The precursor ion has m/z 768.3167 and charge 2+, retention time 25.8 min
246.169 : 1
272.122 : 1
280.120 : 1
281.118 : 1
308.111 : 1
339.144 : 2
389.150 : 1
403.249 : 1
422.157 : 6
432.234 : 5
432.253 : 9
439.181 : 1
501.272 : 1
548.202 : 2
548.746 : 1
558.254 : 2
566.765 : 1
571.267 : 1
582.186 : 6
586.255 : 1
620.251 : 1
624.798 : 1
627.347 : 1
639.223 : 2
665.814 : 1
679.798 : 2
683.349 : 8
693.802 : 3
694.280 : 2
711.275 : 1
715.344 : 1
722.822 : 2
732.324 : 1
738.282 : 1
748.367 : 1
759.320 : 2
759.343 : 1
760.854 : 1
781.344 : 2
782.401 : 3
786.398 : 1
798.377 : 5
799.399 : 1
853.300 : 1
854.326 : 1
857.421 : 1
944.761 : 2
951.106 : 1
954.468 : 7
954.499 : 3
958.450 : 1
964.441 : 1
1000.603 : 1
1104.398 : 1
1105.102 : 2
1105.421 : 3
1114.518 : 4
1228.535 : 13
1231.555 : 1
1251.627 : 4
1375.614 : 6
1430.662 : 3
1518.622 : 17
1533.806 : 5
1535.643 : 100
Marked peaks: 432.23 (y(3) +WAR), 683.35 (y(5) +GH(cam)), 798.38 (y(6) +D), 954.47 (y(8) +GV), 1114.52 (y(9) +C(cam)), 1228.54 (y(10) +N), 1375.61 (y(11) +F), 308.11 (b(2) +C(cam)F), 422.16 (b(3) +N), 582.19 (b(4) +C(cam)), 738.28 (b(6) +GV), 853.30 (b(7) +D), 1104.40 (b(9) +GH(cam)), 781.34 (y(6)-NH3), 548.75 (y(9)-H2O^2), 679.80 (y(11)-NH3^2), 280.12 (a(2)), 759.32 (parent-H2O^2), 1535.64 (parent)
Putative peptide: C(cam)FNC(cam)GVDGH(cam)WAR 0.75; or another sequence or form 0.25
Observed mass: 1534.619 Da

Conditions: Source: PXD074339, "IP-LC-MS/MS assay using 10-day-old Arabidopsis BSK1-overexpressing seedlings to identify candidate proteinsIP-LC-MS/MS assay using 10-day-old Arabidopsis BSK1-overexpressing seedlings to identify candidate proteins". Sample origin: Arabidopsis thaliana. Conditions of this sample: material: seedlings; time: 10 days; extract: anti-GFP immunoprecipitation. Enzyme: trypsin. Instrument used: timsTOF Pro. Fragmentation used: CID.